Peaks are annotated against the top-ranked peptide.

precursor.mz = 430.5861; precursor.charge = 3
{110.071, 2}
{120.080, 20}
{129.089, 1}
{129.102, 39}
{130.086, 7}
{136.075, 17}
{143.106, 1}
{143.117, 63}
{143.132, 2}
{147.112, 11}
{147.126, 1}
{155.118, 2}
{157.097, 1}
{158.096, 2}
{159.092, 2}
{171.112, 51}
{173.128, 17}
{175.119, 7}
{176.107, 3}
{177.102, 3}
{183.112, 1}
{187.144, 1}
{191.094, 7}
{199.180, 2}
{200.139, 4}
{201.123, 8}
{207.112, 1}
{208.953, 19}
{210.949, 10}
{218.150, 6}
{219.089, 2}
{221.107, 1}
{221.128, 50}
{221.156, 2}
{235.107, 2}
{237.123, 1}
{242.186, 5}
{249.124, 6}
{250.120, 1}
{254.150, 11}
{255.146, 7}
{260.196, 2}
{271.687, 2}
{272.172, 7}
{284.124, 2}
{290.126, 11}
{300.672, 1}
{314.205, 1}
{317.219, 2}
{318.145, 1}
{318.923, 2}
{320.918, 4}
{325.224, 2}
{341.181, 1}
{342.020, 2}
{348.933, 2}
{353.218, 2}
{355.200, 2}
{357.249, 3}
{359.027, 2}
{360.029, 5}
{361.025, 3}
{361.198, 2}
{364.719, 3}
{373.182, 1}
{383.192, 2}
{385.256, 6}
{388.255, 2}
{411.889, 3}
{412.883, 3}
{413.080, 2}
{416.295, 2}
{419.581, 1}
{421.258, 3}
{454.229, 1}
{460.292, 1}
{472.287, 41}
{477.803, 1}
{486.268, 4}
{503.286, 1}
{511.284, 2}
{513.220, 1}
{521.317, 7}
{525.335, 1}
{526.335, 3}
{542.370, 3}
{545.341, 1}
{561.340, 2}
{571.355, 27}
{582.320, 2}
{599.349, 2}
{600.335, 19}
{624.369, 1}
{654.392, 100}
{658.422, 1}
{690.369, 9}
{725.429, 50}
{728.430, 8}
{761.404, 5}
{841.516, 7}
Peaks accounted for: y1 (147.112); y2 (218.150); y3 (317.219); y4 (388.255); y5 (503.286); y6 (600.335); y6 2+ (300.672); y7 (728.430); y7 2+ (364.719); y8 (841.516); y8 2+ (421.258); y9 2+ (477.803); y10 2+ (521.317); b2 (249.124); y1-H2O (129.102); y1-NH3 (130.086); y2-H2O (200.139); y2-NH3 (201.123); y6-H2O (582.320); b3-H2O (318.145); a2 (221.128); internal-PDA (284.124); internal-SII (314.205); internal-KPD (341.181); internal-PDAV (383.192); internal-PDAVA (454.229); imm F (120.080)
Call: TFSIIKPDAVAK
ID confidence: confident
Mods: none
Calculated mass: 1288.7391 Da
Share of listed intensity explained: 28%
Backbone bonds with an ion: 10 of 11
Neutral mass: 1288.736 Da
Order taken from the database: T1-F2

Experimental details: Proteolysis: trypsin. Spectra from Orbitrap Exploris 480, fragmentation method HCD.